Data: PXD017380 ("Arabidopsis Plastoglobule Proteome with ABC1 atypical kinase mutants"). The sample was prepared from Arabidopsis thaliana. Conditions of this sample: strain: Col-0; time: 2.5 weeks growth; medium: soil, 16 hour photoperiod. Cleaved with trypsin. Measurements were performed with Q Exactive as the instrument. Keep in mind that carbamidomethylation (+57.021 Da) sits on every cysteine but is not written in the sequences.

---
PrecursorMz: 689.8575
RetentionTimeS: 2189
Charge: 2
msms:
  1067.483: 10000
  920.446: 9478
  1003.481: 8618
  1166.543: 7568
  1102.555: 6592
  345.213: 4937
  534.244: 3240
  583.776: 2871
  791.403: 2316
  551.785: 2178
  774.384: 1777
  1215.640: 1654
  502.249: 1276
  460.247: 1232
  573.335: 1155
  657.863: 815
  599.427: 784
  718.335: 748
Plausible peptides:
#1 VLVM[Oxidation]EW[Dioxidation]IDGIR, good
PTMs: oxidation on M4 and dioxidation on W6 | Elemental formula: C61H99N15O19S | Theoretical neutral mass: 1377.6962 Da | Matched intensity: 84% | Stretches of unproven order: V1-L2, D8-R11
What each peak is: 1067.483 (y8); 920.446 (y7); 1003.481 (y8-CH4SO); 1166.543 (y9); 1102.555 (y9-CH4SO); 534.244 (y8^2); 583.776 (y9^2); 791.403 (y6); 774.384 (y6-NH3); 1215.640 (y10-CH4SO); 460.247 (y4); 573.335 (y5)